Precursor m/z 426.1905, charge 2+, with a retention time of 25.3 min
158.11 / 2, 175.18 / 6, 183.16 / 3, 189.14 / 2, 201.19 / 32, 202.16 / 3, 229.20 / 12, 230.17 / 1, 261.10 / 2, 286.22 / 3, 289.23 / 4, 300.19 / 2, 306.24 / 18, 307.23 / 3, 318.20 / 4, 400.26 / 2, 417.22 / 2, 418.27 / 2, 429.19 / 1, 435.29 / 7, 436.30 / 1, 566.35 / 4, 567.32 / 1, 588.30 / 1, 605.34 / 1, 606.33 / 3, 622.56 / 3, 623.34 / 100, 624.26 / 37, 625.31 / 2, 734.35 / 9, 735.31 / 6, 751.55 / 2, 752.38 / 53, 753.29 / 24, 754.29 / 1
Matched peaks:
175.18 → y1
306.24 → y2
435.29 → y3
566.35 → y4
623.34 → y5
752.38 → y6
229.20 → b2
286.22 → b3
158.11 → y1-NH3
289.23 → y2-NH3
605.34 → y5-H2O
606.33 → y5-NH3
734.35 → y6-H2O
400.26 → b4-NH3
201.19 → a2
436.30 → y3 iso1
567.32 → y4 iso1
624.26 → y5 iso1
753.29 → y6 iso1
Suggested sequence: VEGMEMR, probability 99%
Elemental formula: C33H58N10O12S2 | Calculated monoisotopic mass: 850.3677 Da | Precursor error: -1.5 ppm | Matched intensity: 89% | Cleavages seen: 6 of 6 | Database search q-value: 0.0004 | Precursor neutral mass: 850.366 Da | Order taken from the database: none

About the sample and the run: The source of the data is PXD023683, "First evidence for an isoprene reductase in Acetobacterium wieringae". Experimental condition: organism: enrichment culture (Acetobacterium wieringae and Comamonas sp.); material: cells; medium: H2/bicarbonate minimal medium; treatment: no isoprene; time: 10 days. Digested with trypsin. Instrument = Orbitrap Fusion Lumos; fragmentation = HCD. The fragment scans are low resolution (about ±0.5 m/z).